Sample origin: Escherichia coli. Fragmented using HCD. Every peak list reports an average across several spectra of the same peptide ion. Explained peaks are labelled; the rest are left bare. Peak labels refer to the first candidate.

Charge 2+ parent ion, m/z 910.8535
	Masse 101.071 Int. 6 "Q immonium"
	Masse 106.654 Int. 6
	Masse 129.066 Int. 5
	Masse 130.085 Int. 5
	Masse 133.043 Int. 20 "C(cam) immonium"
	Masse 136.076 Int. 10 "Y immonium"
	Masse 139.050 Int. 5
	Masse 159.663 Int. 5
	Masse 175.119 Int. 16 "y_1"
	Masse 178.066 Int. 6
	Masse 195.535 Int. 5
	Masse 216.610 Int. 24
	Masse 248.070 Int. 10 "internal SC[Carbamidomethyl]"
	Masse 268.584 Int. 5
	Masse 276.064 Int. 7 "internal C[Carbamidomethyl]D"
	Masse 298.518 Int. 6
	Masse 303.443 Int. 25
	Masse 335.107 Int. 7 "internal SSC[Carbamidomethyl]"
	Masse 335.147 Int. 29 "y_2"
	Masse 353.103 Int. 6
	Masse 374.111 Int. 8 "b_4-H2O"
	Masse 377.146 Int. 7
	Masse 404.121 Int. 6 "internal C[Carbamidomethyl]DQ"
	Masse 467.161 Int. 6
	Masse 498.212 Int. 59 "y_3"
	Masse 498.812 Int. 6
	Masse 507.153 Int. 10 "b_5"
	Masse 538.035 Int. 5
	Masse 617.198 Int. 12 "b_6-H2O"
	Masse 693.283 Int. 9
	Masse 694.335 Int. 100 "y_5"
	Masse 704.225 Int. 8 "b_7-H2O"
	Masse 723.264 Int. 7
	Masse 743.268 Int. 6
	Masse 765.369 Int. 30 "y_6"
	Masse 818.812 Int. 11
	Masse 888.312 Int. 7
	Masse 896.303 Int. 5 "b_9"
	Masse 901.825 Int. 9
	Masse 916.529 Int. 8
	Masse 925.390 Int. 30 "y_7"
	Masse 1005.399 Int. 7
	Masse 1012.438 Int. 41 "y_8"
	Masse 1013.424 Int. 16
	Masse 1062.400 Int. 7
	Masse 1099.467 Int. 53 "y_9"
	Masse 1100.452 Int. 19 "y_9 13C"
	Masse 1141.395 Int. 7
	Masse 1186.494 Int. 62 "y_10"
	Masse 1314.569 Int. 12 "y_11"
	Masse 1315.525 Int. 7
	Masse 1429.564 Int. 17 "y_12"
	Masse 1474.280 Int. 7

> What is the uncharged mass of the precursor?
In daltons, 1819.692, from (m/z − 1.00728) × 2.

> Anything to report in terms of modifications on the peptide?
Yes: carbamidomethylation on C4, carbamidomethylation on C10 and carbamidomethylation on C15.

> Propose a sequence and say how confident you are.
GSSC[Carbamidomethyl]DQSSSC[Carbamidomethyl]APVYC[Carbamidomethyl]R
Confidence: 0.99

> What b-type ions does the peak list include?
b5 and b9.

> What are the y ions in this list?
y1, y2, y3, y5, y6, y7, y8, y9, y10, y11 and y12.

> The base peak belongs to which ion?
That peak, m/z 694.335, is y_5: the last 5 residues (PVYCR), charge 1+.